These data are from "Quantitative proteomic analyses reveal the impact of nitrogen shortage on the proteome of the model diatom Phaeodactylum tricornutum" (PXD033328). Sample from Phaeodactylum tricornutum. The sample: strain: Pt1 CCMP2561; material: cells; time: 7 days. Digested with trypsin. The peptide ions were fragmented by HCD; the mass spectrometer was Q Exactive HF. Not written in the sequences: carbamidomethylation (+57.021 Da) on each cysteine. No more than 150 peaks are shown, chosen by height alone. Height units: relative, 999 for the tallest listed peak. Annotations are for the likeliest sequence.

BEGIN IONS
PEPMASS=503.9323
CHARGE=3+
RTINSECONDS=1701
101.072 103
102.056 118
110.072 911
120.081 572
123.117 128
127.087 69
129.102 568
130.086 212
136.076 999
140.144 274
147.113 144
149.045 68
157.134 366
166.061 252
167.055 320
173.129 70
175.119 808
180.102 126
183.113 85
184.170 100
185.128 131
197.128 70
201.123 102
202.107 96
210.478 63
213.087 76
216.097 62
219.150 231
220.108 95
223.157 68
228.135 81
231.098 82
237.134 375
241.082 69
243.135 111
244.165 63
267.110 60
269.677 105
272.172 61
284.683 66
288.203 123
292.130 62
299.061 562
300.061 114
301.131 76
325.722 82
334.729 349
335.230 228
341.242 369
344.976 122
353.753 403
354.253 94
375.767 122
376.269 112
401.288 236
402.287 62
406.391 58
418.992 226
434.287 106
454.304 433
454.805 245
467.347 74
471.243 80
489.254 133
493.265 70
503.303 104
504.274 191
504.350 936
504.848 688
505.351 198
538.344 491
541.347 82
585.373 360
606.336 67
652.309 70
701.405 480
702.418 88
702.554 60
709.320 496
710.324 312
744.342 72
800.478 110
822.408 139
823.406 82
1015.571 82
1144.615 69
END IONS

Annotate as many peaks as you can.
[(175.119, "y1"), (288.203, "y2"), (401.288, "y3"), (538.344, "y4"), (269.677, "y4++"), (701.405, "y5"), (800.478, "y6"), (1015.571, "y8"), (1144.615, "y9"), (237.134, "b2"), (101.072, "Imm-Q"), (102.056, "Imm-E"), (110.072, "Imm-H"), (136.076, "Imm-Y")]

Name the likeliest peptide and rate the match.
VHEESQVYHLIR
Estimated probability: 99%

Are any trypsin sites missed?
Zero.

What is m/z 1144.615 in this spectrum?
Ion: y9. m/z: 1144.615. Corresponds to the last 9 residues (ESQVYHLIR), charge 1+.

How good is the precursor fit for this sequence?
From the calculated m/z, 503.9318, an error of +1.0 ppm follows.